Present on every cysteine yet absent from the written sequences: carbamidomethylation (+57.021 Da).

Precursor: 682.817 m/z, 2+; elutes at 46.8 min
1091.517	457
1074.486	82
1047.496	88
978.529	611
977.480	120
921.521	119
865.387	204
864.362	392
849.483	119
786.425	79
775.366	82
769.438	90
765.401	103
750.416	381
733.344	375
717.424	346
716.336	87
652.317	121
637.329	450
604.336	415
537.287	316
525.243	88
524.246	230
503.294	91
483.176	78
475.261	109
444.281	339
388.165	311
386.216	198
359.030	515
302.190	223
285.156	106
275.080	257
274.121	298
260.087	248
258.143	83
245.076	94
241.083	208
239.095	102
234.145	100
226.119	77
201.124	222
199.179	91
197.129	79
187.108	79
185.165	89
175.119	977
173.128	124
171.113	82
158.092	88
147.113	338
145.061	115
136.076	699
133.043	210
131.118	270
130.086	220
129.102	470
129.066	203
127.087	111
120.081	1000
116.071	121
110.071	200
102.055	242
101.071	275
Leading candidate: LCNLMEEATQR
Posterior probability: 99%
Modified residues: only the fixed ones; Theoretical neutral mass: 1363.6224 Da; Backbone bonds with an ion: 5 of 10; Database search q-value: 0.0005; Protein: Uncharacterized protein (PTTT1_LOCUS17163, A0A8J9X3Q5)
Matched peaks: 101.071 is imm. Q; 102.055 is imm. E; 133.043 is imm. C(cam); 158.092 is y1-NH3; 175.119 is y1; 274.121 is b2; 386.216 is y3-H2O; 388.165 is b3; 475.261 is y4; 733.344 is y6; 977.480 is y8; 1074.486 is y9-NH3; 1091.517 is y9

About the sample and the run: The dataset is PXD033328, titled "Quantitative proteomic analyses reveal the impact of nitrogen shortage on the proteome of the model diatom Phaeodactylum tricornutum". The sample material stems from Phaeodactylum tricornutum. Sample conditions: strain: Pt1 CCMP2561; material: cells; time: 7 days. Protein digestion was performed with trypsin. Data were collected with HCD fragmentation on Q Exactive HF.